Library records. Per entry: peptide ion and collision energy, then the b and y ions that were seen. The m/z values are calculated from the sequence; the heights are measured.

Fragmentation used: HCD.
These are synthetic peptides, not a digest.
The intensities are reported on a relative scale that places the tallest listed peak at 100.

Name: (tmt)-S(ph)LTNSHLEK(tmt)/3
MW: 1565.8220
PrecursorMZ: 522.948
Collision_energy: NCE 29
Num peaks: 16
309.705 1 y3++
376.276 34 y1
378.234 27 y4++
397.169 7 b1
421.750 10 y5++
475.221 76 b6++
478.772 9 y6++
505.318 100 y2
529.296 4 y7++
531.763 26 b7++
585.838 9 y8++
596.284 11 b8++
618.402 78 y3
725.343 7 b4
755.461 3 y4
812.375 9 b5

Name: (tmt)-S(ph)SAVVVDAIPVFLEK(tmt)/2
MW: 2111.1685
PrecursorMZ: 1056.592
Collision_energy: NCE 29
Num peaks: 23
376.276 36 y1
397.169 18 b1
484.201 3 b2
505.318 13 y2
555.238 11 b3
618.402 10 y3
654.306 30 b4
753.375 27 b5
765.471 13 y4
852.443 19 b6
864.539 3 y5
961.592 100 y6
967.470 25 b7
1038.507 18 b8
1074.676 10 y7
1145.713 32 y8
1151.591 36 b9
1260.740 22 y9
1359.808 19 y10
1458.877 18 y11
1557.945 6 y12
1628.982 3 y13
1716.015 5 y14

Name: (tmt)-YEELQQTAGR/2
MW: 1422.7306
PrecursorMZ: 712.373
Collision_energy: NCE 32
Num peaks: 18
175.119 47 y1
232.140 11 y2
303.178 18 y3
393.234 52 b1
404.225 18 y4
522.276 60 b2
532.284 18 y5
651.319 100 b3
660.342 29 y6
764.403 78 b4
773.426 63 y7
892.461 81 b5
902.469 57 y8
1020.520 41 b6
1031.512 77 y9
1121.568 25 b7
1192.605 15 b8
1249.626 38 b9

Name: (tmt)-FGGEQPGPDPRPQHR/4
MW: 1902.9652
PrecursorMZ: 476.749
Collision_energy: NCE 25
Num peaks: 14
175.119 3 y1
334.846 3 y8+++
377.239 3 b1
386.204 6 y10+++
395.725 100 y6++
434.260 6 b2
491.282 22 b3
501.765 7 y8++
530.276 10 y9++
537.289 2 y4
578.802 83 y10++
620.324 30 b4
748.383 22 b5
790.443 3 y6

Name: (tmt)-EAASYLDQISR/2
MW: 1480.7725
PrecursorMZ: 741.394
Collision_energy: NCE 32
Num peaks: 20
175.119 23 y1
262.151 4 y2
359.213 33 b1
375.235 3 y3
430.250 22 b2
501.287 20 b3
503.294 100 y4
588.319 23 b4
618.321 6 y5
731.405 6 y6
751.382 39 b5
864.466 19 b6
894.468 7 y7
979.493 80 b7
981.500 22 y8
1052.537 13 y9
1107.552 22 b8
1123.574 29 y10
1220.636 6 b9
1307.668 9 b10

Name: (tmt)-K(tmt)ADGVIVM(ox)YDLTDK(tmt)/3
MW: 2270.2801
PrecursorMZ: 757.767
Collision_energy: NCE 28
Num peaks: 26
376.276 41 y1
387.250 64 b3++
415.760 7 b4++
465.295 50 b5++
491.303 25 y2
521.837 91 b6++
565.784 7 y7++
571.371 100 b7++
592.350 50 y3
615.318 2 y8++
644.889 68 b8++
705.434 34 y4
726.420 23 b9++
773.492 7 b3
783.934 52 b10++
820.461 32 y5
840.476 16 b11++
891.000 5 b12++
929.582 11 b5
948.513 7 b13++
983.525 25 y6
1042.666 11 b6
1130.560 7 y7
1141.734 7 b7
1229.629 5 y8
1498.802 2 y11

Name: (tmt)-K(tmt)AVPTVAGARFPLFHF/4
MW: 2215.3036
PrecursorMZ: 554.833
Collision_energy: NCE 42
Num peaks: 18
166.086 13 y1
294.218 21 b1++
303.145 37 y2
329.736 76 b2++
379.270 100 b3++
470.638 32 b10+++
478.321 32 b5++
519.661 12 b11+++
527.855 21 b6++
552.012 12 b12+++
563.373 19 b7++
587.428 8 b1
589.706 22 b13+++
591.884 15 b8++
627.403 8 b9++
658.465 16 b2
757.534 8 b3
884.056 8 b13++